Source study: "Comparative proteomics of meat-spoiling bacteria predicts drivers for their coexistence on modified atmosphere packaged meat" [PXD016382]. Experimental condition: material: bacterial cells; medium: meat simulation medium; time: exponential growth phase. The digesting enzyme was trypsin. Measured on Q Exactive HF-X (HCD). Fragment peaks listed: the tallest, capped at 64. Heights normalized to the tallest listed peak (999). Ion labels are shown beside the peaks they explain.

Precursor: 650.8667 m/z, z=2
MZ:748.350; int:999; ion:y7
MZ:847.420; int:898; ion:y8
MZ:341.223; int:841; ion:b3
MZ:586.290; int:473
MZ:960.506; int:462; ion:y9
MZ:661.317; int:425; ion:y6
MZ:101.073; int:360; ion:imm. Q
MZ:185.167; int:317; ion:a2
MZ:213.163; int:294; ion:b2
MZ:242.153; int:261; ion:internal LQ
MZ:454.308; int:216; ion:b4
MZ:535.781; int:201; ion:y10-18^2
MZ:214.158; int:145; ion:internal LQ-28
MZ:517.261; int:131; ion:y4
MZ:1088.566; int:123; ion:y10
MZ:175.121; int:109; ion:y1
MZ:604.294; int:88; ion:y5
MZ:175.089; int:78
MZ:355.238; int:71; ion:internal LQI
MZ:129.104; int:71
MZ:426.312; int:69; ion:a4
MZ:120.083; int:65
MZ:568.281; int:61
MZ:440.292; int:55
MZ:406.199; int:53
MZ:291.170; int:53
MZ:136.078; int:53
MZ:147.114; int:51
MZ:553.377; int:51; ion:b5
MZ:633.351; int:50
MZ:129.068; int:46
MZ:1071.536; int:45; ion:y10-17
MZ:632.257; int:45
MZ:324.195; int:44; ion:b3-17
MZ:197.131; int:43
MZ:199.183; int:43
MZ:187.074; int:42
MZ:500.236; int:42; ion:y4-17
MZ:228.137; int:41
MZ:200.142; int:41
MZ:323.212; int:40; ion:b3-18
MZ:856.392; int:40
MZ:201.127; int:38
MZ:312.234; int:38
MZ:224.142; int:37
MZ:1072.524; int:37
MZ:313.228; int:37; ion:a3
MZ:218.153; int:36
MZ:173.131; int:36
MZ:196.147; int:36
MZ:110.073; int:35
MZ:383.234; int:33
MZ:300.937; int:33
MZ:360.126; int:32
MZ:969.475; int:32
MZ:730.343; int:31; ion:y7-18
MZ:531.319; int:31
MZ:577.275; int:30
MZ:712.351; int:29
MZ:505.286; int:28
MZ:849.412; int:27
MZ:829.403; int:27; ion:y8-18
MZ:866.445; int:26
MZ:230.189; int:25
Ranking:
* VLQIVSGSPNMR, confident
PTMs: none; Precursor mass error: +16.9 ppm; Explained intensity: 76%; Bonds covered: 8 of 11; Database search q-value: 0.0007